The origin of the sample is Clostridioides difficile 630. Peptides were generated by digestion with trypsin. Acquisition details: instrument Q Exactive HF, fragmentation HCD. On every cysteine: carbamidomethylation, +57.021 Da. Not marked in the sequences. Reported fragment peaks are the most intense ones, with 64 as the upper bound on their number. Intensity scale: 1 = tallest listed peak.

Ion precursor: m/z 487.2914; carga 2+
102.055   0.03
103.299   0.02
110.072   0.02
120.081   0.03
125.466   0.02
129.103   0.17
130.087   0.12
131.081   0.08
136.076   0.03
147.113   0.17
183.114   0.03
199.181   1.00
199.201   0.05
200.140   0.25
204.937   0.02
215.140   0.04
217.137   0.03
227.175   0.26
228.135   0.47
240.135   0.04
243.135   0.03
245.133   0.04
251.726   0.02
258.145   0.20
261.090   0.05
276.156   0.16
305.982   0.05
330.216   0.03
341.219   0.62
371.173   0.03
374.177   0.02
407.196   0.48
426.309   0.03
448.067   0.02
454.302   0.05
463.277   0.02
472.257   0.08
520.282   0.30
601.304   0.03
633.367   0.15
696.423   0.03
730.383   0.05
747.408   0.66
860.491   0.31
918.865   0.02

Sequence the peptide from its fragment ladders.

Precursor at m/z 487.2914 and 2+, hence neutral mass 972.568 Da.

y series read C-terminus first; origin at water plus a proton (19.018):
y1 147.113: +128.095 = K
y2 276.156: +129.043 = E
y3 407.196: +131.040 = M
y4 520.282: +113.086 = L/I
y5 633.367: +113.085 = L/I
y6 747.408: +114.041 = N
y7 860.491: +113.083 = L/I
Intact peptide (MH+) less the final y ion: 113.08 = L/I

The b ladder begins at 1.007 (a proton) and is read from the N-terminus:
b2 227.175: +226.168 = possibly L/I + L/I
b3 341.219: +114.044 = N
b4 454.302: +113.083 = L/I

The sequence assigned to this spectrum is ILNIIMEK, and its computed mass is 972.568 Da. Caveat: nothing in these steps tells L from I.

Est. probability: 99%
Peaks accounted for:
199.181	a(2)
747.408	y(6)
341.219	b(3)
407.196	y(3)
228.135	internal-LN
860.491	y(7)
520.282	y(4)
227.175	b(2)
200.140	internal-LN-CO
258.145	y(2)-H2O
129.103	y(1)-H2O
147.113	y(1)
276.156	y(2)
633.367	y(5)
130.087	y(1)-NH3
472.257	internal-NIIM
730.383	y(6)-NH3
454.302	b(4)
261.090	internal-ME
245.133	internal-IM
217.137	internal-IM-CO
426.309	a(4)
102.055	imm E
374.177	internal-IME